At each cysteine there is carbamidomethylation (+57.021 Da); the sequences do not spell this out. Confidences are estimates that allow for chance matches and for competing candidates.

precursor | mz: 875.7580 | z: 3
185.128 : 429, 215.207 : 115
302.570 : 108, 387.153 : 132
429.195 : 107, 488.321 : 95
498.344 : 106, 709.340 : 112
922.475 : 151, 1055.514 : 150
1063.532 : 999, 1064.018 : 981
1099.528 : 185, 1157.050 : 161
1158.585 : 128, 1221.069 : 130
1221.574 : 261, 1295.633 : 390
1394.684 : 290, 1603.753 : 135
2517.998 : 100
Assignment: AIEDAPGEWYVVHSYAGYENKVK
Certainty: highly likely
Monoisotopic mass: 2624.2547 Da
Explained intensity: 54%
Source protein: Transcription termination/antitermination protein NusG (nusG, Q0RRT7)
Protein positions: 110-132
Neutral mass: 2624.252 Da
Interpreted peaks: 185.13 (b_2) | 429.20 (b_4) | 488.32 (y_4) | 1063.53 (y_18++) | 1158.59 (y_10) | 1221.07 (y_21++) | 1221.57 (y_21++ 13C) | 1295.63 (y_11) | 1394.68 (y_12)

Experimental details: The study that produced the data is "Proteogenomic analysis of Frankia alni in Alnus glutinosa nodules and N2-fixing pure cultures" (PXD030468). Species sampled: Frankia alni. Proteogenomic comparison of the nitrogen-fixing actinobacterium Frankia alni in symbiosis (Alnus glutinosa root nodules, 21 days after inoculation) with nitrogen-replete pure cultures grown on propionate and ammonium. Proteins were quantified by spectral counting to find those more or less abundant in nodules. Protease for the digest: trypsin. Recorded on Q Exactive HF.